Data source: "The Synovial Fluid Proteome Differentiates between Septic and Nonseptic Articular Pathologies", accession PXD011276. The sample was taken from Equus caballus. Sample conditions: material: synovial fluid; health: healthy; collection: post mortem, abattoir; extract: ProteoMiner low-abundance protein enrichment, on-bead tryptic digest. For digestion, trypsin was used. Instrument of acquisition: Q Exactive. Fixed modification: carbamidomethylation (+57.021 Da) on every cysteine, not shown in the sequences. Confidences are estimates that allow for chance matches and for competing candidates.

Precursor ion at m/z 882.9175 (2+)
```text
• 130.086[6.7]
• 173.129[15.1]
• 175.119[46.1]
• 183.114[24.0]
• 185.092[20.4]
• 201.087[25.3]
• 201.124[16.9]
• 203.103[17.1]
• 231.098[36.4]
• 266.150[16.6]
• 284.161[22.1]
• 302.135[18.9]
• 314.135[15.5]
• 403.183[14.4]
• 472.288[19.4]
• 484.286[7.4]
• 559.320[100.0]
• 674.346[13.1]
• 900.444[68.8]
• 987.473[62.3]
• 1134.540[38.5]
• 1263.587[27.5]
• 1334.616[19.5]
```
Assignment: VTTEAEFSPEDSPSIR 0.99
Calculated monoisotopic mass: 1763.8214 Da | Error: -0.5 ppm | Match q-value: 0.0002 | Organism: Equus caballus | Neutral mass: 1763.820 Da
Explained peaks:
```text
• 130.086[6.7] <unassigned>
• 173.129[15.1] <a2>
• 175.119[46.1] <y1>
• 183.114[24.0] <b2-H2O>
• 185.092[20.4] <int SP>
• 201.087[25.3] <int EA>
• 201.124[16.9] <b2>
• 203.103[17.1] <int TT>
• 231.098[36.4] <int TE>
• 266.150[16.6] <unassigned>
• 284.161[22.1] <b3-H2O>
• 302.135[18.9] <int TEA>
• 314.135[15.5] <int SPE>
• 403.183[14.4] <int TTEA>
• 472.288[19.4] <y4>
• 484.286[7.4] <unassigned>
• 559.320[100.0] <y5>
• 674.346[13.1] <y6>
• 900.444[68.8] <y8>
• 987.473[62.3] <y9>
• 1134.540[38.5] <y10>
• 1263.587[27.5] <y11>
• 1334.616[19.5] <y12>
```